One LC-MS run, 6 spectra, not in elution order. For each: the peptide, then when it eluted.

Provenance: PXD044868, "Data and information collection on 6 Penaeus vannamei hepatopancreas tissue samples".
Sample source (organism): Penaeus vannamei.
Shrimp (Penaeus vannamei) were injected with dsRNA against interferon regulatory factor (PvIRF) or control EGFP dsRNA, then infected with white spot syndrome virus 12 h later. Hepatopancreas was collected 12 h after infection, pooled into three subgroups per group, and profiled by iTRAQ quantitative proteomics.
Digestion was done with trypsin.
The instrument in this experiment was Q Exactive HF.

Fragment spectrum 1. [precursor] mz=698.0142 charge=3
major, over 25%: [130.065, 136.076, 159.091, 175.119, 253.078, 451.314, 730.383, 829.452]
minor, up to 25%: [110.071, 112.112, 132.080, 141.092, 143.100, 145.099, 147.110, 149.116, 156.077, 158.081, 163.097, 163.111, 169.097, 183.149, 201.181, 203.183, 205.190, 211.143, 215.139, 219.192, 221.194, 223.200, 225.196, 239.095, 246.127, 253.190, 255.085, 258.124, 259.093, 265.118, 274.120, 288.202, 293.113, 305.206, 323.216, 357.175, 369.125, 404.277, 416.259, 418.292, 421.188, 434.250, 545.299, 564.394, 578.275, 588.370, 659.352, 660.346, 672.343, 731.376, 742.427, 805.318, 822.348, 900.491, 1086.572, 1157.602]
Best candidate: C(cam)IFESNAIAWAVANEQLR (prob. 0.99)
What each peak is:
y(1) +R	175.119
y(2) +L	288.202
y(3) +Q	416.259
y(4) +E	545.299
y(5) +N	659.352
y(6) +A	730.383
y(7) +V	829.452
y(8) +A	900.491
y(9) +W	1086.572
y(10) +A	1157.602
b(2) +C(cam)I	274.120
b(3) +F	421.188
b(7)	822.348
y(6)-NH3 2+	357.175
b(7)-NH3	805.318
a(2)	246.127
imm(W)	159.091
RT (min): 54.5

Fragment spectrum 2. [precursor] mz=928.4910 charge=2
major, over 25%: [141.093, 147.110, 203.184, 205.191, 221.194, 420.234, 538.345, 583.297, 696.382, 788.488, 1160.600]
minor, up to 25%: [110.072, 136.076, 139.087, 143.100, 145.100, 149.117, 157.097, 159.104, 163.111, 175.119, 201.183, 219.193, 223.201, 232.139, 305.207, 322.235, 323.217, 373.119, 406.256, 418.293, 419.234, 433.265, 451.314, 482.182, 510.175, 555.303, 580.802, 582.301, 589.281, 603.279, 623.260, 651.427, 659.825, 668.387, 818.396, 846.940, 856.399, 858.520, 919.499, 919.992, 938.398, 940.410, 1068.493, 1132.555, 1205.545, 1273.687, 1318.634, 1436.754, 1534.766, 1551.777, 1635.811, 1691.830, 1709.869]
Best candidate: (itraq8)-DYLPC(cam)DHISK(itraq8) (prob. 0.99)
What each peak is:
y(1) +K(itraq8)	451.314
y(2) +S	538.345
y(3) +I	651.427
y(4) +H	788.488
y(7) +PC(cam)D	1160.600
y(7) 2+	580.802
y(8) +L	1273.687
y(9) +Y	1436.754
b(1) +(itraq8)-D	420.234
b(2) +Y	583.297
b(3) +L	696.382
b(6) +PC(cam)D	1068.493
b(7) +H	1205.545
b(7) 2+	603.279
b(8) +I	1318.634
b(8) 2+	659.825
a(2)	555.303
a(3)	668.387
precursor-H2O 2+	919.499
precursor-NH3 2+	919.992
int. PC(cam)DH	510.175
int. PC(cam)DHI	623.260
imm(H)	110.072
imm(Y)	136.076
RT (min): 31.7

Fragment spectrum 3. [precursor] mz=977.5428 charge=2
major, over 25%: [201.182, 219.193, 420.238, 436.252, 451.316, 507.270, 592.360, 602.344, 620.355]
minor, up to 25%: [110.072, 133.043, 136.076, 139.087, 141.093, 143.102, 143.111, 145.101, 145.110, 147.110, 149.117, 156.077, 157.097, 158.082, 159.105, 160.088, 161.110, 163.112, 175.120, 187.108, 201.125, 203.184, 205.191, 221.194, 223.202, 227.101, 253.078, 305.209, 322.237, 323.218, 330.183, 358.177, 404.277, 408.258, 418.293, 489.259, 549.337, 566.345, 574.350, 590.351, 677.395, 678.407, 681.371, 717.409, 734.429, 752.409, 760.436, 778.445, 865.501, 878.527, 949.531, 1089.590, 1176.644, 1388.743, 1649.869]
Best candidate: (itraq8)-MLQTPVDLAN(deam)DK(itraq8) (prob. 0.99)
What each peak is:
y(1) +K(itraq8)	451.316
y(2) +D	566.345
y(3) +N(deam)	681.371
y(4) +A	752.409
y(5) +L	865.501
y(8) +PVD	1176.644
b(1) +(itraq8)-M	436.252
b(2) +L	549.337
b(3) +Q	677.395
b(4) +T	778.445
b(7) +PVD	1089.590
b(10) +LAN(deam)	1388.743
b(4)-H2O	760.436
a(1)	408.258
RT (min): 42.2

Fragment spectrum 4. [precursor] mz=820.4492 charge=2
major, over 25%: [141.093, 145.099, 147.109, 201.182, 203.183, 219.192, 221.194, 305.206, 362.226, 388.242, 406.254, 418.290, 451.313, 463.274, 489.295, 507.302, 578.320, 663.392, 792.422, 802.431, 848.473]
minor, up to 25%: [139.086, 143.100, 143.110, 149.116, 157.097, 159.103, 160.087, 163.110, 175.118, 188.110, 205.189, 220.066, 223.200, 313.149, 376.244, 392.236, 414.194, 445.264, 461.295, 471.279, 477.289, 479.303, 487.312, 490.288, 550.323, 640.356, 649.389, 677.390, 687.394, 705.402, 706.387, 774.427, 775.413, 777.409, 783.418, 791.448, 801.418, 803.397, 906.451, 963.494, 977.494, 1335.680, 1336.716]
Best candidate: (itraq8)-LC(cam)VN(deam)NAPDK(itraq8) (prob. 0.99)
What each peak is:
y(1) +K(itraq8)	451.313
y(3) +PD	663.392
y(5) +NA	848.473
y(6) +N(deam)	963.494
b(1) +(itraq8)-L	418.290
b(2) +C(cam)	578.320
b(3) +V	677.390
b(4) +N(deam)	792.422
b(5) +N	906.451
b(6) +A	977.494
a(2)	550.323
a(3)	649.389
RT (min): 28.8

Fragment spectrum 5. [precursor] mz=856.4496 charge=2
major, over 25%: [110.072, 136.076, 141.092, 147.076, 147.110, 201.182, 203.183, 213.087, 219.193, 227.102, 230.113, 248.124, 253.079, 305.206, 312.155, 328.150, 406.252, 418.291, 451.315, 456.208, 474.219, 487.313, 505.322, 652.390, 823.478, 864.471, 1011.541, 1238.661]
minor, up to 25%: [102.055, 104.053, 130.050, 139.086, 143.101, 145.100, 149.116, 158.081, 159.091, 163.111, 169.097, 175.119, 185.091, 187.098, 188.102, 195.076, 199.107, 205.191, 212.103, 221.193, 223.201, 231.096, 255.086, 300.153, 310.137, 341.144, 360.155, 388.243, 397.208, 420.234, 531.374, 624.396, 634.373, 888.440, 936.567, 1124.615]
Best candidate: (itraq8)-TVFPDFLNPETQ (prob. 0.99)
What each peak is:
y(1) +Q	147.076
y(2) +T	248.124
y(4) +PE	474.219
b(1) +(itraq8)-T	406.252
b(2) +V	505.322
b(3) +F	652.390
b(5) +PD	864.471
b(6) +F	1011.541
b(7) +L	1124.615
b(8) +N	1238.661
y(1)-NH3	130.050
y(2)-H2O	230.113
y(2)-NH3	231.096
y(4)-H2O	456.208
b(2)-H2O	487.313
b(3)-H2O	634.373
a(3)	624.396
int. PET-H2O	310.137
int. PET	328.150
int. NPE	341.144
int. FPD	360.155
imm(E)	102.055
RT (min): 55.2

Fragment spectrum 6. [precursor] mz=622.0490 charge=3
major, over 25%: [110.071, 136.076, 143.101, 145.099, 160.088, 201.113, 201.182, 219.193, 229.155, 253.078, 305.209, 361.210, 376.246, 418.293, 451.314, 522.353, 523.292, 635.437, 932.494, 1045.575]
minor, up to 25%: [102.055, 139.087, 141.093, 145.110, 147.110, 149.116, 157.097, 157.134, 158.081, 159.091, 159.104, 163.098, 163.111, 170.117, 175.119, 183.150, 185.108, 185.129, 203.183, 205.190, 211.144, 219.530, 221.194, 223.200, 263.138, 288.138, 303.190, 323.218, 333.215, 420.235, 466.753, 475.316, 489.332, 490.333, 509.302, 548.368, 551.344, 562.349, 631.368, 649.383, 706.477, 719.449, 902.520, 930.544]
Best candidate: (itraq8)-IGSSPEGILALAK(itraq8) (prob. 0.99)
What each peak is:
y(1) +K(itraq8)	451.314
y(2) +A	522.353
y(3) +L	635.437
y(4) +A	706.477
b(1) +(itraq8)-I	418.293
b(2) +G	475.316
b(3) +S	562.349
b(4) +S	649.383
b(7) +PEG	932.494
b(8) +I	1045.575
y(8)-NH3 2+	551.344
b(4)-H2O	631.368
imm(E)	102.055
whole tag	305.209
RT (min): 49.9